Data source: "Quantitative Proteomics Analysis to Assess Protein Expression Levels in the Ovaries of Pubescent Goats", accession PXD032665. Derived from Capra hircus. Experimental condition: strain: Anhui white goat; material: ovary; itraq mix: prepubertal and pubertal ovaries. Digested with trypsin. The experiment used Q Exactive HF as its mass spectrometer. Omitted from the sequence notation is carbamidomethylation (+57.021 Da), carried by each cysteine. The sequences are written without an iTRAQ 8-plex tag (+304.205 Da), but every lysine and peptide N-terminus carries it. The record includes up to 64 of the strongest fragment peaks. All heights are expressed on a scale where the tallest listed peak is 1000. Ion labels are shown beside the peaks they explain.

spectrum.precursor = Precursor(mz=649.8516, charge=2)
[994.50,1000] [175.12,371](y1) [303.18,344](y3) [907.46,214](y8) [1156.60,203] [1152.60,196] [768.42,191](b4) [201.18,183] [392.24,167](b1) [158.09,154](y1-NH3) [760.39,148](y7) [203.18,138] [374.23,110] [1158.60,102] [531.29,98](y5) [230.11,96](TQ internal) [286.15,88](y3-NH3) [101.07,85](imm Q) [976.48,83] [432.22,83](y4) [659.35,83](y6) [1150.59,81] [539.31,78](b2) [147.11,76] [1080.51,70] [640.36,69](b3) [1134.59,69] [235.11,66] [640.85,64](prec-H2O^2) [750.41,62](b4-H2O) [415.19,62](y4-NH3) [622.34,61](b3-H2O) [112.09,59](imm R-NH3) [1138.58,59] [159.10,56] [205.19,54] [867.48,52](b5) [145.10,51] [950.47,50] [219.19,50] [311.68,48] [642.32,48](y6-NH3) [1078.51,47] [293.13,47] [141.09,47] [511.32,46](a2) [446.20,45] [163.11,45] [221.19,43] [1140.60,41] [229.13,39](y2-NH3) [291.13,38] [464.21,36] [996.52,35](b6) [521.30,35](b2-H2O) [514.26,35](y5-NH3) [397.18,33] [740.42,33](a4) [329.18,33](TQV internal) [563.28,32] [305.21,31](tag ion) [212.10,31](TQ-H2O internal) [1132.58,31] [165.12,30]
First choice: SFTQVEGAR - 99%
Modified residues: only the fixed ones; Elemental formula: C49[13C]7H91N16[15N]O18; Calculated mass: 1297.6933 Da; Error: -3.6 ppm; Share of listed intensity explained: 48%; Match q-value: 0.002; From protein: Matrilin-2 (MATN2, A0A8C2P6P1); Stretches of unproven order: G7-A8